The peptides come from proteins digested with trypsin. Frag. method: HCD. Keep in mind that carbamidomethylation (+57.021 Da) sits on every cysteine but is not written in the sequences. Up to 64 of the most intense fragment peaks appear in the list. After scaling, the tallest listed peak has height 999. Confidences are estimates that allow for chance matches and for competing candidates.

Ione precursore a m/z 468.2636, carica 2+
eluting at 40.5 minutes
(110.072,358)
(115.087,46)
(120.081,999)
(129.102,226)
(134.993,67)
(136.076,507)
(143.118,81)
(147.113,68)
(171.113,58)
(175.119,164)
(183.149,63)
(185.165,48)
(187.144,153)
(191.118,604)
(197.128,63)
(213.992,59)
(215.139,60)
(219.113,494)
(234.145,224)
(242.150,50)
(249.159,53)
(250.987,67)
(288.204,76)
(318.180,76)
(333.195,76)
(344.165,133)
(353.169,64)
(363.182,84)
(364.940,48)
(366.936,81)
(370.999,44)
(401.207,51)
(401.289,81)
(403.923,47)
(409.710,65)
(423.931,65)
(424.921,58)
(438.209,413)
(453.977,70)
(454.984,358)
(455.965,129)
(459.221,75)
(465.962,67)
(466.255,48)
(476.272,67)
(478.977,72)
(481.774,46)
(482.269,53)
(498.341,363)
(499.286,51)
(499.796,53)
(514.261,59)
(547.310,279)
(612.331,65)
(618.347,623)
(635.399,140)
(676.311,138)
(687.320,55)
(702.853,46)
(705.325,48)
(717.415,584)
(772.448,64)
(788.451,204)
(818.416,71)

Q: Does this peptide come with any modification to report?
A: Yes, the peptide has deamidation on Q7.

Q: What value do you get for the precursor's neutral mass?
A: By the relation M = (m/z − 1.00728) × 2, M is 934.513 Da.

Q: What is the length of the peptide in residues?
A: The peptide has 9 residues.

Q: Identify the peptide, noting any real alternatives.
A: FAVAALQ[Deamidated]SK
Match probability: 0.99
Other possibilities: none

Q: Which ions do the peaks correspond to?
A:
120.081  F immonium
129.102  y1-H2O
143.118  internal-AV-CO
147.113  y1
171.113  internal-AV
191.118  a2
219.113  b2
234.145  y2
242.150  internal-AVA
318.180  b3
476.272  y4
547.310  y5
618.347  y6
717.415  y7
788.451  y8